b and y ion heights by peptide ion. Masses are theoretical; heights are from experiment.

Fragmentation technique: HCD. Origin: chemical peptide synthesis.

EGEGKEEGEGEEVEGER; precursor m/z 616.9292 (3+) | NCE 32
175.1190 22 y1
187.0713 59 b2
295.1506 5 y5(2+)
316.1139 15 b3
361.1830 65 y3
490.2256 100 y4
589.2940 86 y5
630.2729 15 b6
718.3366 70 y6
767.3368 22 y14(2+)
816.3370 7 b8
847.3792 26 y7
860.3688 7 y16(2+)
904.4007 27 y8
1002.4011 6 b10

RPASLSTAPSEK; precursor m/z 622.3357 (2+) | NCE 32
147.1128 37 y1
276.1554 14 y2
363.1874 11 y3
392.7192 6 b8(2+)
441.2456 6 b9(2+)
460.2402 78 y4
531.2773 6 y5
612.3464 4 b6
632.3250 4 y6
713.3940 20 b7
784.4312 100 b8
968.5160 17 b10
1087.5630 8 y11
1097.5586 23 b11

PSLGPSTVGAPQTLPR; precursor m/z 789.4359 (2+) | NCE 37
175.1190 5 y1
185.0921 40 b2
272.1717 17 y2
298.1761 8 b3
355.1976 10 b4
385.2558 6 y3
486.3035 5 y4
612.3408 4 y12(2+)
614.3621 2 y5
711.4148 50 y6
782.4519 15 y7
839.4734 100 y8
938.5418 40 y9
1039.5895 25 y10
1126.6215 22 y11
1223.6743 53 y12
1280.6957 57 y13
1393.7798 9 y14
1480.8118 8 y15

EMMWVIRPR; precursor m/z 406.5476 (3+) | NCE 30
175.1190 3 y1
214.6400 2 y3(2+)
271.1821 10 y4(2+)
272.1717 7 y2
320.7163 48 y5(2+)
413.7560 100 y6(2+)
428.2728 2 y3
479.2762 86 y7(2+)
541.3569 5 y4
544.7964 10 y8(2+)
640.4253 7 y5
826.5046 3 y6

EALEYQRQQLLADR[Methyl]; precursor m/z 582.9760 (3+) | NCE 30
189.1346 14 y1
201.0870 17 b2
244.6450 1 y4(2+)
304.1616 2 y2
314.1711 3 b3
375.1987 12 y3
443.2137 2 b4
488.2827 24 y4
507.2962 19 y8(2+)
571.3254 35 y9(2+)
573.7805 1 b9(2+)
601.3668 14 y5
652.8571 100 y10(2+)
717.3784 81 y11(2+)
729.4254 4 y6
773.9205 48 y12(2+)
809.4390 7 y13(2+)
857.4839 3 y7

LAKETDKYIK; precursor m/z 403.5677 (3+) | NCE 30
147.1128 37 y1
185.1284 16 b2
260.1969 14 y2
329.6740 3 b6(2+)
423.2602 13 y3
442.2660 5 b4
448.7398 7 y7(2+)
475.2531 5 b8(2+)
512.7873 53 y8(2+)
548.3058 100 y9(2+)
551.3552 14 y4
666.3821 7 y5
767.4298 22 y6
786.4356 4 b7
896.4724 52 y7
949.4989 11 b8

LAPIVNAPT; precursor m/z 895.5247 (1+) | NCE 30
185.1284 6 b2
217.1183 100 y2
282.1812 51 b3
288.1554 19 y3
395.2653 41 b4
494.3337 25 b5
501.2667 10 y5
608.3766 33 b6
679.4138 63 b7
711.4036 35 y7

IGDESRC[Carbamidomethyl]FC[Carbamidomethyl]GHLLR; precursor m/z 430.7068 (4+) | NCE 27
171.1128 1 b2
175.1190 2 y1
269.6766 3 y4(2+)
288.2030 2 y2
298.1874 2 y5(2+)
378.2027 1 y6(2+)
401.2871 6 y3
435.8816 5 y10(3+)
478.8958 9 y11(3+)
517.2382 14 y12(3+)
536.2453 100 y13(3+)
538.3460 3 y4
595.3674 7 y5
653.3188 6 y10(2+)
717.8401 6 y11(2+)
755.3981 3 y6

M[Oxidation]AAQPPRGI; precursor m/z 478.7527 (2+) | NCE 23
219.0798 36 b2
270.1686 2 y5(2+)
290.1169 24 b3
384.6947 2 b7(2+)
418.1755 35 b4
442.2773 3 y4
539.3300 100 y5
667.3886 30 y6
738.4257 27 y7
809.4628 5 y8

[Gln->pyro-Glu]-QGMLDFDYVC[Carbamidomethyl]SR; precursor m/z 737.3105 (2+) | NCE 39
175.1190 41 y1
262.1510 26 y2
300.1013 50 b3
413.1853 25 b4
422.1816 68 y3
521.2501 38 y4
528.2123 21 b5
684.3134 100 y5
799.3403 52 y6
946.4088 61 y7
1061.4357 51 y8